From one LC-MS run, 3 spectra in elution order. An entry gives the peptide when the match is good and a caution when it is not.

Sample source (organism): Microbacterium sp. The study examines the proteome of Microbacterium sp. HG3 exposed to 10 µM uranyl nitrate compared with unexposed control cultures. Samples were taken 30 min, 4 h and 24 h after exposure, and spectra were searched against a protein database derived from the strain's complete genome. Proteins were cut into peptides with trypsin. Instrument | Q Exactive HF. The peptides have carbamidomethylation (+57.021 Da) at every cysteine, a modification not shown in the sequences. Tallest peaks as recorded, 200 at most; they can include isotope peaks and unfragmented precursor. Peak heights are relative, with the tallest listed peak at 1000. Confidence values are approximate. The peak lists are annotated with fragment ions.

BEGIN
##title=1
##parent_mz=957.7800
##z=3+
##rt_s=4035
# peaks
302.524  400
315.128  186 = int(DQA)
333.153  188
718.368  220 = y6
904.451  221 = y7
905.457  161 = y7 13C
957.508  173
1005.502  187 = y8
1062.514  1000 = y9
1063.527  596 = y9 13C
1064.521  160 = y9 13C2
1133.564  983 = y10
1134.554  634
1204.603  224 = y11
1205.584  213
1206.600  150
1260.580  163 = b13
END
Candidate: LATDRSDASGTNAYDQAAGTWSDEVLR with an M+1 precursor
Assignment confidence: probable, 90%
Molecular formula: C119H184N36O47 | Measured neutral mass: 2870.318 Da (M+1 peak) | Residues the ladder does not order: L1-A13, Y14-Q16, S22-R27

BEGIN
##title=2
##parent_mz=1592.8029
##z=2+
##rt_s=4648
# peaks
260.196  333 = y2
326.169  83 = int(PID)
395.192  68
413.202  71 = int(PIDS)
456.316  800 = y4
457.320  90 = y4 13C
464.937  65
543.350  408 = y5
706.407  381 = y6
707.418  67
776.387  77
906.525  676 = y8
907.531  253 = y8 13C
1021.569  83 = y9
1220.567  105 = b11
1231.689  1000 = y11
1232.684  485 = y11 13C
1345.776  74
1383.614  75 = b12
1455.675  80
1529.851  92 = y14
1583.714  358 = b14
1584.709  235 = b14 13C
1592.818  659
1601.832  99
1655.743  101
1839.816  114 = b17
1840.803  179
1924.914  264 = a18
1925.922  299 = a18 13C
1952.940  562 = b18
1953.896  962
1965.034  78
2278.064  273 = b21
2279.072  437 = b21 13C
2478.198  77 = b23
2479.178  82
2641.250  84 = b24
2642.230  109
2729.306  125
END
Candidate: GYVSATQNRNEYAEAGQIPIDSIYSPVLK with an M+1 precursor
Assignment confidence: favoured, 80%
Lower-ranked matches: GYVSATQNRNEYAEAGQ[+0.9840]IPIDSIYSPVLK [outside chance, 5%]
Measured neutral mass: 3183.591 Da (M+1 peak)

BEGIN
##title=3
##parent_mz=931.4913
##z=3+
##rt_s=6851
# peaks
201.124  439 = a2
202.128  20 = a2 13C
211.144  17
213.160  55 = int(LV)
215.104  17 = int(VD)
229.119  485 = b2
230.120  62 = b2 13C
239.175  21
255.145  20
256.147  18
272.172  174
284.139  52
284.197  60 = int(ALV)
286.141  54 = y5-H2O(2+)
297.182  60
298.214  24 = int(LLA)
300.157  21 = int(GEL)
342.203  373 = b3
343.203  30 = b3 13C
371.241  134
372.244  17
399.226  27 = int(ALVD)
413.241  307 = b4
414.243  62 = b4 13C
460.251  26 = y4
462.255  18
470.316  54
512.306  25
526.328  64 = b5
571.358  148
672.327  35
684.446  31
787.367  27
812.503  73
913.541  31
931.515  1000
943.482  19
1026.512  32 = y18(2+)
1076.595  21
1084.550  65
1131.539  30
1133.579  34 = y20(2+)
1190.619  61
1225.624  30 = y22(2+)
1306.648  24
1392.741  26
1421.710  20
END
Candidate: DLLALVDVEEGELGRELITHEAVDR with an M+1 precursor
Assignment confidence: probable, 90%
Molecular formula: C120H199N33O43 | Measured neutral mass: 2791.452 Da (M+1 peak) | Residues the ladder does not order: D1-L2, V6-D7, V8-E21, A22-R25